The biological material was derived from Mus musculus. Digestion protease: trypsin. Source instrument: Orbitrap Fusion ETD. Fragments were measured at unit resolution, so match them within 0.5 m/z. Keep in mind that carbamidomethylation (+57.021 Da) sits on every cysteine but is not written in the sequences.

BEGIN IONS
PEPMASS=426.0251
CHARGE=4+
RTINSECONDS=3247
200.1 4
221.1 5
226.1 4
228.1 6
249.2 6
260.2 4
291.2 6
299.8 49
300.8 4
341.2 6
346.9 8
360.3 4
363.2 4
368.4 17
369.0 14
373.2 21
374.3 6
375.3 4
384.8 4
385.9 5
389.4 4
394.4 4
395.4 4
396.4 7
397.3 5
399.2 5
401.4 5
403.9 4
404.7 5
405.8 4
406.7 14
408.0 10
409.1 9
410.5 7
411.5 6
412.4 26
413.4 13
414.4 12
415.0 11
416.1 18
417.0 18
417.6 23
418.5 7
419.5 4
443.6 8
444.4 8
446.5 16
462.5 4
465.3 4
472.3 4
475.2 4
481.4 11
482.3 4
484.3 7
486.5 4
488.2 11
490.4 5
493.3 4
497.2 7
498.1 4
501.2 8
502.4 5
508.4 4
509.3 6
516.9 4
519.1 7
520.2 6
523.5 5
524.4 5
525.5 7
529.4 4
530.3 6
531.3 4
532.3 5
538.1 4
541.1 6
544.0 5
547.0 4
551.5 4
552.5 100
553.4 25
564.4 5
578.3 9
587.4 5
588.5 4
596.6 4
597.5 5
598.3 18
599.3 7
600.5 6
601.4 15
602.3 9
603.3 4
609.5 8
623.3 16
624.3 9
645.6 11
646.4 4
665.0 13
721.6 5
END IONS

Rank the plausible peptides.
{"KVIAPLRLPDPQILK": "99%"}

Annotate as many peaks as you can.
- b2, 228.1
- y2, 260.2
- y5^2, 299.8
- b3, 341.2
- y3, 373.2
- y3 13C, 374.3
- b4, 412.4
- b8^2, 446.5
- b13^3 or a5, 481.4
- y4, 501.2
- b5, 509.3
- b10^2, 552.5
- y5, 598.3
- y5 13C, 599.3
- b11^2, 601.4
- y11^2, 645.6
- b12^2, 665.0

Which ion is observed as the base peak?
The peak at m/z 552.5 is b10^2: the first 10 residues (KVIAPLRLPD), charge 2+.

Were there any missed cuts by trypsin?
The number of missed sites is 2: after K1 and R7.